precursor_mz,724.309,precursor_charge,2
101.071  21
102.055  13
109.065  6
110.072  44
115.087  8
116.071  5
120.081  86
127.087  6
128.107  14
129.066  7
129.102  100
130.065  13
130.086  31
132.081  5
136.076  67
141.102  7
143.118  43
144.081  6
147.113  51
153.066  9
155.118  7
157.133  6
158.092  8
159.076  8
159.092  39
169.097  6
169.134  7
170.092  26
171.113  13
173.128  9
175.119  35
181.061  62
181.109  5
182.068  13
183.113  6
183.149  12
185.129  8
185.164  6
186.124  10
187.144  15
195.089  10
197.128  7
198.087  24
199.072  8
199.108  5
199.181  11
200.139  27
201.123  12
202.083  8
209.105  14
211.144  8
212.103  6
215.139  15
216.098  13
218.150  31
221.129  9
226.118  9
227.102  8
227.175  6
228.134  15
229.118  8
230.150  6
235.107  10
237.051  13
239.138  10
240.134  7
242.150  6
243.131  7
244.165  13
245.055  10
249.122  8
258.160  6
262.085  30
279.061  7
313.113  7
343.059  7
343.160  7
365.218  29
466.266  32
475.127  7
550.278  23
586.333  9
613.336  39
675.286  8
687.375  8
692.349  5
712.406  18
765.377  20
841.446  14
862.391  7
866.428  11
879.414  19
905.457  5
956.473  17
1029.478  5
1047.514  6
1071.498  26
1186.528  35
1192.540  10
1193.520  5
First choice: NM(+15.99)DDDEVFTFAK, very high
Elemental formula: C62H90N14O24S
Monoisotopic mass: 1446.5973 Da
Explained intensity: 39%
Bonds covered: 10 of 11
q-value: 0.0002
Precursor neutral mass: 1446.603 Da
Fragment ions: y1-H2O 129.10; F immonium 120.08; y1 147.11; y5 613.34; y10 1186.53; y4 466.27; y1-NH3 130.09; y2 218.15; b2 262.09; y3 365.22; y2-H2O 200.14; y9 1071.50; b2-CH4SO 198.09; y6 712.41; y8 956.47; y7 841.45; E immonium 102.06; y2-NH3 201.12; b3-CH4SO 313.11

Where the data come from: Sample origin: Nicotiana benthamiana. The sample: material: leaf GFP affinity capture eluate; extract: GFP-Trap pull-down, in-gel trypsin digest. The protein sample was treated with trypsin for digestion. MS/MS acquired on Q Exactive.